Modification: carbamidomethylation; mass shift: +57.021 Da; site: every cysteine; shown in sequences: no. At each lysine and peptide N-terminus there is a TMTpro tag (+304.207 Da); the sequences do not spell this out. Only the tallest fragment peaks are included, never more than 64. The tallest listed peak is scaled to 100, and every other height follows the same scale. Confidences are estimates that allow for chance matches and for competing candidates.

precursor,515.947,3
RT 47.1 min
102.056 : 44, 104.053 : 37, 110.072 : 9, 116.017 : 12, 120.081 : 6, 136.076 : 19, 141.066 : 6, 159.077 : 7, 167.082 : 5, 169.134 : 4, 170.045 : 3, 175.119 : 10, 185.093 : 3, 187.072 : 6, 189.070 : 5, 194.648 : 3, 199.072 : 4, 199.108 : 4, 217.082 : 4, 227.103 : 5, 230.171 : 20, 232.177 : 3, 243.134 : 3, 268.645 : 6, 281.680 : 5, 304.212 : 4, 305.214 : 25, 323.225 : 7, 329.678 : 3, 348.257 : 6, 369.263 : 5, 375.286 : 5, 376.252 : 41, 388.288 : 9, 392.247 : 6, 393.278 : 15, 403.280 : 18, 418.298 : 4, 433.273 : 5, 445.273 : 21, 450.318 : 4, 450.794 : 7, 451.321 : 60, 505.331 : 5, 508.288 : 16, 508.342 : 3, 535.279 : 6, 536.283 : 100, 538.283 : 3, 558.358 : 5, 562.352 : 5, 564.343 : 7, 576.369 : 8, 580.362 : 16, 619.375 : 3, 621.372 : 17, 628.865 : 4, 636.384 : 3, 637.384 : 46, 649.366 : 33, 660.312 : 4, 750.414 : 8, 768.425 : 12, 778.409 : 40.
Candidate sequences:
- ACIEMGEK, secure, 99%
Mods: only the fixed ones
Molecular formula: C53[13C]14H114N12[15N]4O20S2
Calculated monoisotopic mass: 1544.8188 Da
Matched intensity: 65%
Cleavages seen: 7 of 7
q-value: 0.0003
Order taken from the database: none
Peaks accounted for:
102.06 → imm(E)
104.05 → imm(M)
159.08 → internal GE-CO
187.07 → internal GE
189.07 → internal MG
243.13 → internal IE
281.68 → y2-H2O^2+
305.21 → cleaved tag
348.26 → a1
376.25 → b1
451.32 → y1
508.29 → a2
536.28 → b2
562.35 → y2-H2O
580.36 → y2
619.38 → y3-H2O
621.37 → a3
637.38 → y3
649.37 → b3
750.41 → y4-H2O
768.43 → y4
778.41 → b4

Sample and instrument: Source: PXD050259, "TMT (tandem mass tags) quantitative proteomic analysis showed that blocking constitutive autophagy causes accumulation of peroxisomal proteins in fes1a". Source species: Arabidopsis thaliana. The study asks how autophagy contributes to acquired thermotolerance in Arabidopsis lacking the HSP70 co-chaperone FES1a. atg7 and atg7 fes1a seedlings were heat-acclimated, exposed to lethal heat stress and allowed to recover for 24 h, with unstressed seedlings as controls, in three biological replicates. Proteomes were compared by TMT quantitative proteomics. Sample conditions: material: seedlings; medium: MS solid medium. The proteins underwent trypsin digestion. Mass spectrometer: Q Exactive HF. Fragmentation method: HCD.